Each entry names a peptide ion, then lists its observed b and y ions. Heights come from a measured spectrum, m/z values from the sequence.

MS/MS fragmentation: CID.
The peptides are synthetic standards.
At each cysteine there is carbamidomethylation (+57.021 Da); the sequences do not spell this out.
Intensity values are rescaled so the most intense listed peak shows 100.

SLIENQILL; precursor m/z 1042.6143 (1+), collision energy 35
314.207	1 = b3
358.270	1 = y3
443.250	2 = b4
486.329	2 = y4
557.293	4 = b5
600.372	3 = y5
685.352	25 = b6
729.414	6 = y6
798.436	100 = b7
842.498	5 = y7
911.520	86 = b8
955.582	1 = y8

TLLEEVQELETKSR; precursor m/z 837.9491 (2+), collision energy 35
262.151	7 = y2
328.223	4 = b3
390.246	6 = y3
457.266	6 = b4
491.294	38 = y4
545.299	3 = y9++
586.308	8 = b5
609.820	14 = y10++
620.336	33 = y5
674.341	27 = y11++
685.377	10 = b6
707.377	1 = b12++
730.883	100 = y12++
733.420	44 = y6
750.893	1 = b13++
787.425	10 = y13++
813.435	6 = b7
862.463	45 = y7
942.478	12 = b8
990.521	79 = y8
1055.562	7 = b9
1089.590	50 = y9
1184.604	8 = b10
1218.632	39 = y10
1285.652	3 = b11
1347.675	24 = y11
1413.747	1 = b12
1460.759	12 = y12
1500.779	4 = b13
1573.843	1 = y13

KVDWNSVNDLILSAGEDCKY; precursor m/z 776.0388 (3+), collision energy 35
228.171	1 = b2
265.142	1 = b4++
293.121	1 = y4++
310.176	4 = y2
322.164	1 = b5++
343.198	1 = b3
386.153	1 = y6++
415.214	1 = b7++
421.671	1 = y7++
465.187	2 = y8++
470.207	6 = y3
472.235	1 = b8++
521.729	5 = y9++
529.277	3 = b4
529.749	3 = b9++
578.271	4 = y10++
585.234	10 = y4
586.291	7 = b10++
634.813	5 = y11++
642.833	10 = b11++
643.320	10 = b5
692.327	1 = y12++
699.375	16 = b12++
714.276	7 = y5
730.352	2 = b6
742.891	16 = b13++
749.348	7 = y13++
771.298	1 = y6
798.882	2 = y14++
806.920	8 = b15++
829.420	2 = b7
842.335	11 = y7
842.398	11 = y15++
871.441	11 = b16++
899.420	1 = y16++
928.955	23 = b17++
929.367	23 = y8
943.463	1 = b8
992.459	2 = y17++
1008.970	21 = b18++
1042.451	9 = y9
1058.490	2 = b9
1073.018	100 = b19++
1099.507	1 = y19++
1155.535	2 = y10
1171.574	5 = b10
1268.619	1 = y11
1284.658	6 = b11
1383.646	1 = y12
1397.742	2 = b12
1484.774	1 = b13
1555.812	1 = b14
1741.875	1 = b16

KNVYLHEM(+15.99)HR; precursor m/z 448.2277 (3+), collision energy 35
156.593	1 = y2++
175.119	5 = y1
230.110	1 = y3++
243.145	1 = b2
253.142	1 = b4++
294.632	1 = y4++
309.684	1 = b5++
312.178	1 = y2
342.214	1 = b3
363.161	5 = y5++
378.214	7 = b6++
419.703	4 = y6++
442.735	100 = b7++
459.213	3 = y3
501.235	14 = y7++
505.277	1 = b4
516.253	2 = b8++
550.769	12 = y8++
584.782	10 = b9++
588.256	8 = y4
607.790	62 = y9++
618.361	4 = b5
725.315	3 = y5
755.420	2 = b6
838.399	1 = y6
884.462	1 = b7
1001.462	1 = y7
1031.498	1 = b8

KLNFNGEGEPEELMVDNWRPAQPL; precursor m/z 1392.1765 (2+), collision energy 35
428.250	1 = y4
503.298	2 = b4
525.303	5 = y5
617.341	3 = b5
674.362	2 = b6
681.404	11 = y6
720.377	1 = y12++
729.349	1 = b13++
803.405	11 = b7
844.403	3 = b15++
849.419	1 = y14++
860.426	3 = b8
867.484	11 = y7
897.946	1 = y15++
958.938	1 = b17++
962.467	2 = y16++
981.526	100 = y8
989.469	39 = b9
1051.978	1 = b18++
1055.499	1 = y18++
1084.010	2 = y19++
1086.521	3 = b10
1096.553	39 = y9
1130.029	10 = b19++
1141.031	1 = y20++
1178.555	2 = b20++
1195.622	25 = y10
1214.073	5 = b21++
1214.566	11 = y21++
1215.564	9 = b11
1271.587	4 = y22++
1278.103	60 = b22++
1326.629	36 = b23++
1326.662	36 = y11
1344.607	11 = b12

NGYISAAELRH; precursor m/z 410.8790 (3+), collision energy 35
156.077	9 = y1
172.072	5 = b2
213.135	4 = y3++
277.656	2 = y4++
312.178	2 = y2
313.174	5 = y5++
335.135	20 = b3
348.693	8 = y6++
392.209	100 = y7++
425.262	4 = y3
448.751	89 = y8++
530.283	55 = y9++
535.251	1 = b5
538.280	3 = b10++
554.305	7 = y4
558.793	60 = y10++
606.288	1 = b6
625.342	2 = y5
677.325	1 = b7
696.379	1 = y6
783.411	1 = y7
806.368	1 = b8
896.495	1 = y8
919.452	1 = b9
1059.558	1 = y9